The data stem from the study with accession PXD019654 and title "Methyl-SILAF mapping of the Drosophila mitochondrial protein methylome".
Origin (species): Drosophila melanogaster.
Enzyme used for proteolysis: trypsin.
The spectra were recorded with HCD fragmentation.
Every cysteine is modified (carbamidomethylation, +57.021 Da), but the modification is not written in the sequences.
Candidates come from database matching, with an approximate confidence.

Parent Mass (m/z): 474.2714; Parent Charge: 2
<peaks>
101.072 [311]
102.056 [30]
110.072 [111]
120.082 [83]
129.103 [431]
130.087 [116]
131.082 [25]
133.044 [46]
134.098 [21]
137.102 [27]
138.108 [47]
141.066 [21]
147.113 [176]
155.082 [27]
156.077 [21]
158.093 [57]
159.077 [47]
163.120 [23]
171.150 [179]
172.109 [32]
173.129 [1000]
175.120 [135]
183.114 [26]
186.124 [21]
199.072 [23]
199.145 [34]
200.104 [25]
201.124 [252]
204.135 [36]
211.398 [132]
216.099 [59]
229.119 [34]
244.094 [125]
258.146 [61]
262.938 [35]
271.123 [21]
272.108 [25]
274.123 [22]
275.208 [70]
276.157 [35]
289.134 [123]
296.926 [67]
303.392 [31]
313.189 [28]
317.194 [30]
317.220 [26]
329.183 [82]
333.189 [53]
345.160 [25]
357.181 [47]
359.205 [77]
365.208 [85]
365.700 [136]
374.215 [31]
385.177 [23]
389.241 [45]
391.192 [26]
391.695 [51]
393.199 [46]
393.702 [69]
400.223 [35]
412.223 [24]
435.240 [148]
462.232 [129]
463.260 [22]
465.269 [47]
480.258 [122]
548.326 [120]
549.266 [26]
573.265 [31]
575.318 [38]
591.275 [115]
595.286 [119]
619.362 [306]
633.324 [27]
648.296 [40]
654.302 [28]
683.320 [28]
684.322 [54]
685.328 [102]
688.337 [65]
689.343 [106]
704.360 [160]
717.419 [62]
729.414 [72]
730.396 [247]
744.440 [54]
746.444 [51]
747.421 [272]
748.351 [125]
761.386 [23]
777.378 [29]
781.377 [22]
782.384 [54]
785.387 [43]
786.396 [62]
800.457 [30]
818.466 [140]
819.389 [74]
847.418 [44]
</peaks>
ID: SLQAICKK
Match confidence: 0.99
Elemental formula: C40H74N12O12S; Matched intensity: 46%; Cleavages seen: 6 of 7; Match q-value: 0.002; Order taken from the database: S1-L2
Assigned peaks:
147.113 → y1
275.208 → y2
435.240 → y3
548.326 → y4
619.362 → y5
747.421 → y6
374.215 → y6 2+
201.124 → b2
329.183 → b3
400.223 → b4
129.103 → y1-H2O
130.087 → y1-NH3
730.396 → y6-NH3
365.700 → y6-NH3 2+
183.114 → b2-H2O
173.129 → a2
465.269 → p-H2O 2+
313.189 → int LQA
345.160 → int AIC
101.072 → imm Q
133.044 → imm C(cam)